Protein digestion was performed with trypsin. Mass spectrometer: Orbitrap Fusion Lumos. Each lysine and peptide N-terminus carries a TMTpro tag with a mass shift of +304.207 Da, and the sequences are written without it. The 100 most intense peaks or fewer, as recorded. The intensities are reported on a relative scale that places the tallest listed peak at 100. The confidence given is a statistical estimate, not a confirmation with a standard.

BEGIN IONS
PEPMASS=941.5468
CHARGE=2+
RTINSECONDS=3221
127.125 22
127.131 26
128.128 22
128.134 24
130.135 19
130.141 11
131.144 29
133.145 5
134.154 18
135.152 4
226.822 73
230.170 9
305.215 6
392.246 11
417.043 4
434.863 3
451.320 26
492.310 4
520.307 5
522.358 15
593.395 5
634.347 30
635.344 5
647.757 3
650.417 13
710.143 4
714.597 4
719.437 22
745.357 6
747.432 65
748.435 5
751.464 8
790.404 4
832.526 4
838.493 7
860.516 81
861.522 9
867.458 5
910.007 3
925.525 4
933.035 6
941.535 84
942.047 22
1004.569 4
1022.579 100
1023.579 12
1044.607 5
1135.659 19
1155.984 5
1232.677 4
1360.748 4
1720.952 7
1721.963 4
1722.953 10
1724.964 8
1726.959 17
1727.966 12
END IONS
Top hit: SQNIIPSSTGAAK
Probability correct: 0.99
Molecular formula: C69[13C]14H142N18[15N]4O26 | Bond coverage: 12 of 12 | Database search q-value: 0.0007 | Neutral mass: 1881.079 Da | Cleavage: one end was not made by the enzyme | Order not shown by the fragments: none
Ion assignments: 1022.579 -> y8, 860.516 -> b5, 747.432 -> b4, 634.347 -> b3, 131.144 -> tag reporter, 451.320 -> y1, 127.131 -> tag reporter, 128.134 -> tag reporter, 719.437 -> a4, 127.125 -> tag reporter, 128.128 -> tag reporter, 130.135 -> tag reporter, 1135.659 -> y9, 134.154 -> tag reporter, 522.358 -> y2, 650.417 -> y4, 1023.579 -> y8 isotope, 130.141 -> tag reporter, 392.246 -> b1, 861.522 -> b5 isotope, 751.464 -> y5, 838.493 -> y6, 933.035 -> precursor-17^2, 305.215 -> cleaved tag, 520.307 -> b2, 593.395 -> y3, 133.145 -> tag reporter, 1044.607 -> b7, 748.435 -> b4 isotope, 832.526 -> a5, 1360.748 -> b11, 135.152 -> tag reporter, 1004.569 -> y8-18, 1232.677 -> b9, 492.310 -> a2, 925.525 -> y7